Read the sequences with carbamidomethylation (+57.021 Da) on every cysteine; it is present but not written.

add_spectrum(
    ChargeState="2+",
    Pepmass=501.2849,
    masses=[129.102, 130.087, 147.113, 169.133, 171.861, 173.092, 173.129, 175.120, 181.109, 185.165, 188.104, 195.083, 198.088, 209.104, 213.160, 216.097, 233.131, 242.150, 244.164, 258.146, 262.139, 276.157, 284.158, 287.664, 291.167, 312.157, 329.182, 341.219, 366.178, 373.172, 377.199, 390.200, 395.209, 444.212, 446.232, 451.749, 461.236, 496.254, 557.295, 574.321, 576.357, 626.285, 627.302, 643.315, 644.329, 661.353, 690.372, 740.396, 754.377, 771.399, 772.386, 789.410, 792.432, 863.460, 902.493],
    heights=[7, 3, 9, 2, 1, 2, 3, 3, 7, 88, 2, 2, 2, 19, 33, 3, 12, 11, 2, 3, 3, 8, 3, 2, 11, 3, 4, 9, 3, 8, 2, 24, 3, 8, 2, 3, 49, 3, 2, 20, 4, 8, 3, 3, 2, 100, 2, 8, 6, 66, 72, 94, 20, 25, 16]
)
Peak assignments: 661.353 y6; 789.410 y7; 185.165 a2; 772.386 y7-NH3; 771.399 y7-H2O; 461.236 y4; 213.160 b2; 390.200 y3; 574.321 y5; 902.493 y8; 242.150 int. LQ; 341.219 b3; 147.113 y1; 276.157 y2; 444.212 y4-NH3; 373.172 y3-NH3; 129.102 y1-H2O; 329.182 int. LQS; 258.146 y2-H2O; 451.749 y8++; 216.097 int. QS; 395.209 y7++; 130.087 y1-NH3; 287.664 y5++; 644.329 y6-NH3; 198.088 int. QS-H2O; 557.295 y5-NH3; 188.104 int. QS-CO
Plausible peptides:
1. VLQSIANEK (firm)
PTMs: none
Calculated monoisotopic mass: 1000.5553 Da
Precursor error: -0.1 ppm
Matched intensity: 80%
Cleavages seen: 8 of 8
Observed mass: 1000.555 Da

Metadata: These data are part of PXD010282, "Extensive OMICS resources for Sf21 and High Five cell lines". The study's record names Spodoptera frugiperda and Trichoplusia ni. Sample conditions: strain: High Five; material: cells; extract: tryptic peptides, high pH reversed-phase prefractionated; method: MaxQuant Andromeda peak list, HCD FTMS. The enzyme used for digestion was trypsin. The peak lists were processed by MaxQuant, which moves fragments of known charge to their 1+ m/z.